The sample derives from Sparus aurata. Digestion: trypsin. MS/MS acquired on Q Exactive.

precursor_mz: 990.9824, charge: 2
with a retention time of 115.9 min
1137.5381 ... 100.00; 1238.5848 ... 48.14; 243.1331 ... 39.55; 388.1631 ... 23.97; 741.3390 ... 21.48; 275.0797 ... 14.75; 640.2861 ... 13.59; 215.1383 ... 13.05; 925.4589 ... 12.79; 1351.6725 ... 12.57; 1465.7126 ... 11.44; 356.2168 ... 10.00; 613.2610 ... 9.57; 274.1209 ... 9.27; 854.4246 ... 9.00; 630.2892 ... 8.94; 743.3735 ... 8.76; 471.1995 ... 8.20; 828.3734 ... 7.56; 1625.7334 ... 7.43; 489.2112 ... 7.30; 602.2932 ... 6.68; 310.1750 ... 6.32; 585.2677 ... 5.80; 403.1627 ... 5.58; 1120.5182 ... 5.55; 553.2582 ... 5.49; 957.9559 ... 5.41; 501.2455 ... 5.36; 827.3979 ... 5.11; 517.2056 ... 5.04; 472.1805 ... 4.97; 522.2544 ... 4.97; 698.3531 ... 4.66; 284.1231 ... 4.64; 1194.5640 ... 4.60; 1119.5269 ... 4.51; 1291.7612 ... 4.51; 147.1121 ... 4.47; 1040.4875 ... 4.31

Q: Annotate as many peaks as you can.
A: 1137.5381 (y10); 1238.5848 (y11); 243.1331 (b2); 388.1631 (internal IC(cam)N); 741.3390 (y6); 275.0797 (internal C(cam)N); 640.2861 (y5); 215.1383 (a2); 925.4589 (y8); 1351.6725 (y12); 1465.7126 (y13); 356.2168 (b3); 613.2610 (b5-NH3); 274.1209 (internal IC(cam)); 854.4246 (y7); 630.2892 (b5); 743.3735 (b6); 1625.7334 (y14); 489.2112 (internal C(cam)NLT); 602.2932 (a5); 310.1750 (y2); 403.1627 (internal EIC(cam)); 1120.5182 (y10-NH3); 553.2582 (y4); 501.2455 (internal IC(cam)NL); 827.3979 (b7-NH3); 517.2056 (internal EIC(cam)N); 284.1231 (internal PDA); 1119.5269 (y10-H2O); 147.1121 (y1); 1040.4875 (y9)

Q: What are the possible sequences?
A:
  LEIC(cam)NLTPDALTSNEYK - 0.99

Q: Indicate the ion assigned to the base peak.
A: The peak at m/z 1137.5381 belongs to y10, i.e. the last 10 residues (PDALTSNEYK), charge 1+.

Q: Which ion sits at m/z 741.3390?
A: The peak at m/z 741.3390 is y6: the last 6 residues (TSNEYK), charge 1+.

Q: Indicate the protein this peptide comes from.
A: Calpain-2 catalytic subunit (LOC115597147, A0A671YMV5), residues 338 to 354.

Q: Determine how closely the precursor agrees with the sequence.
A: With a calculated m/z of 990.9828, the error comes to -0.4 ppm.